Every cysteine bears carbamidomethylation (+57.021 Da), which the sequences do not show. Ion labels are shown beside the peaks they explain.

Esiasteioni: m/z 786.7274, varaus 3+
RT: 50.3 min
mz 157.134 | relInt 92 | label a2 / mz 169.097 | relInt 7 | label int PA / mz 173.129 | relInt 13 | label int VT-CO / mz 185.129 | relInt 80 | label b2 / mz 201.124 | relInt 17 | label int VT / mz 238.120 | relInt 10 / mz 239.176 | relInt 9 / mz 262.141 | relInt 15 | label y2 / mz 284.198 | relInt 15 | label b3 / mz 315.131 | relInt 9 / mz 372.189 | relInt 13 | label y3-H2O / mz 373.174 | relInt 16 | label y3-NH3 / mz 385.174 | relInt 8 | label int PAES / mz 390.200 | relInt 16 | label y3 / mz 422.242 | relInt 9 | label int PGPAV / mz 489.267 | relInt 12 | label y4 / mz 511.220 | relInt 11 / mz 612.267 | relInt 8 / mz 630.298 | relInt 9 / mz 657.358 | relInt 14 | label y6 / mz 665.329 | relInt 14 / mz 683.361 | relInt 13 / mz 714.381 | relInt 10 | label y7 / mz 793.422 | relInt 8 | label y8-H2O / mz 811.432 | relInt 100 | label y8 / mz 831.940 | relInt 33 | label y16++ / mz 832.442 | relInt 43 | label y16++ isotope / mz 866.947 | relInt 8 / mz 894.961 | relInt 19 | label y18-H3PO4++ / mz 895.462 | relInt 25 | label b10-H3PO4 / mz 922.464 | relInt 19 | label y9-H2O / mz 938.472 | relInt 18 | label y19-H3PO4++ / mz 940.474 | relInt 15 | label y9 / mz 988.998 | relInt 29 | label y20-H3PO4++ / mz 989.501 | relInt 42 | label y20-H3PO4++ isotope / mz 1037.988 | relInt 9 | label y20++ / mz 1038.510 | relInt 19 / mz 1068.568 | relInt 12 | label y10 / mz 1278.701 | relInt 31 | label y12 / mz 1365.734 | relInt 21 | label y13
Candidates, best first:
1. ALVTSGS[+79.9663]PAESPLKEPGPAVQDK | 98%
Theoretical neutral mass: 2357.1516 Da
Error: +3.7 ppm
Share of listed intensity explained: 87%
Cleavages seen: 13 of 22
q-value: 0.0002
From protein: Capping protein inhibiting regulator of actin like (Cracdl, E9Q3M9)
Position in protein: 724-746
Organism: Mus musculus
Neutral mass: 2357.160 Da
Stretches of unproven order: A1-L2, T4-S7, P8-E10, P12-L13, P18-A19, D22-K23

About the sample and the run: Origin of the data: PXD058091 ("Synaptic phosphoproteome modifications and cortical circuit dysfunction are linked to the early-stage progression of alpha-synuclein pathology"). Source organism: Mus musculus. Proteins were digested with trypsin. MS/MS on Orbitrap Fusion Lumos, fragmentation by HCD.